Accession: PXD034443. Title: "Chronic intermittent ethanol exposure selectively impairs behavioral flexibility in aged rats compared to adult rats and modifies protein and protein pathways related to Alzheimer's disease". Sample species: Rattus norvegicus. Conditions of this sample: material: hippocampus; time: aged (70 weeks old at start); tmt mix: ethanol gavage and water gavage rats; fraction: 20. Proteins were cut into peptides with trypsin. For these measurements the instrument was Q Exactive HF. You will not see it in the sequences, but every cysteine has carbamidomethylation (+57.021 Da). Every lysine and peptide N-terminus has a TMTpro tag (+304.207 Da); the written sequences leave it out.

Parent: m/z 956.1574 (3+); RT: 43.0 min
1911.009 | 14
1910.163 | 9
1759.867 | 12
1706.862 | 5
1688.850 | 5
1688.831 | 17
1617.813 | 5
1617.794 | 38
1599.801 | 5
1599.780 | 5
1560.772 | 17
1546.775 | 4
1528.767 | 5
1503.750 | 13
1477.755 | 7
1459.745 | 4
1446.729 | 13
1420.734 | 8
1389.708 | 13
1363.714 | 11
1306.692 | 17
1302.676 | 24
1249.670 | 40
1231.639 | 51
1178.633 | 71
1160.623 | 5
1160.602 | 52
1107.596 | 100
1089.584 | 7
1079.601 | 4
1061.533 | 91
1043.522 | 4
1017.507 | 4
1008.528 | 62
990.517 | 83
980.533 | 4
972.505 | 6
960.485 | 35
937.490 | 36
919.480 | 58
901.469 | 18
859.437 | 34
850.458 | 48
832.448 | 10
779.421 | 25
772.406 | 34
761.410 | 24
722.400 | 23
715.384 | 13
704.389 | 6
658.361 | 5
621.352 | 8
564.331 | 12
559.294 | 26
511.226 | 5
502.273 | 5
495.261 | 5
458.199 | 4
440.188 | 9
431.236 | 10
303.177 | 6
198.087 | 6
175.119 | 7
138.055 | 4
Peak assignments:
b10	1107.596
y13	1061.533
b9-H2O	990.517
b11	1178.633
b9	1008.528
b8-H2O	919.480
y14	1160.602
y15	1231.639
b7	850.458
b12	1249.670
y21	1617.794
b8	937.490
y12	960.485
y11	859.437
y10	772.406
y7	559.294
b6	779.421
b6-H2O	761.410
y16	1302.676
b5	722.400
b13	1306.692
y22	1688.831
y20	1560.772
y19	1503.750
y18	1446.729
y17	1389.708
y9	715.384
b3	564.331
y23	1759.867
b14	1363.714
y5	431.236
b7-H2O	832.448
b4	621.352
b15	1420.734
b10-H2O	1089.584
b16	1477.755
y1	175.119
b5-H2O	704.389
y3	303.177
b18-H2O	1617.813
y8	658.361
b11-H2O	1160.623
b19-H2O	1688.850
y21-H2O	1599.780
y6	502.273
b19	1706.862
a10	1079.601
b16-H2O	1459.745
b17-H2O	1546.775
a9	980.533
y13-H2O	1043.522
Assignment: STAGTGASAVAAGGGGSAAVTTSGGVGAGAGAR
Assignment confidence: 99%
Formula: C109[13C]7H197N37[15N]2O45
Error: +0.1 ppm
Protein: Arf-GAP with GTPase, ANK repeat and PH domain-containing protein 2 (Agap2, Q8CGU4)
Protein's organism: Rattus norvegicus
Neutral mass: 2865.450 Da
Residues the ladder does not order: S1-A3, G29-A30, G31-A32